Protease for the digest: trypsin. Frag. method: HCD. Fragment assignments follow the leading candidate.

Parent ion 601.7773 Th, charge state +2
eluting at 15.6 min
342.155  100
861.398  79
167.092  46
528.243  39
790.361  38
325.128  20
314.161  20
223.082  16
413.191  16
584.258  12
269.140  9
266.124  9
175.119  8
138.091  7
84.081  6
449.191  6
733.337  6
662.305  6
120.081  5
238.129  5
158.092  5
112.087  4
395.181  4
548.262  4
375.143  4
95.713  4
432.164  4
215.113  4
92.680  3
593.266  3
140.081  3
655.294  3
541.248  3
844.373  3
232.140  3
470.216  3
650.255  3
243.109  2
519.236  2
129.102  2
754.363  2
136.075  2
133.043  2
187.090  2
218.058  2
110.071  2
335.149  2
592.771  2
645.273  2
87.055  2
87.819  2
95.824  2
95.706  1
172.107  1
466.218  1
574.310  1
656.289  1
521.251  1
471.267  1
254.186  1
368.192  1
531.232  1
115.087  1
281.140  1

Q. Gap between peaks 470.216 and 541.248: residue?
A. The spacing comes out at 71.032. That corresponds to alanine (A), residue mass 71.037.

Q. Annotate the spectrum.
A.
ion	m/z
y1 +R	175.119
y2 +G	232.140
y4 +GC(cam)	449.191
y5 +V	548.262
y6 +N	662.305
y7 +A	733.337
y8 +G	790.361
y9 +A	861.398
y10++ +H(cam)	528.243
b2 +FH(cam)	342.155
b3 +A	413.191
b4 +G	470.216
b5 +A	541.248
b6 +N	655.294
b7 +V	754.363
y1-NH3	158.092
y2-NH3	215.113
y3-NH3	375.143
y4-NH3	432.164
y5-NH3	531.232
y5-NH3++	266.124
y6-NH3	645.273
y9-NH3	844.373
b3-H2O	395.181
a2	314.161
precursor-H2O++	592.771
precursor-NH3++	593.266
int GC(cam)	218.058
int GAN	243.109
imm N	87.055
imm H	110.071
imm R-NH3	112.087
imm F	120.081
imm C(cam)	133.043

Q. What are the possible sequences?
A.
1. FH(cam)AGANVGC(cam)GR 0.90

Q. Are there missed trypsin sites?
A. None.

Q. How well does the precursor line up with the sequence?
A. The calculated m/z comes out at 601.7778, for an error of -0.9 ppm.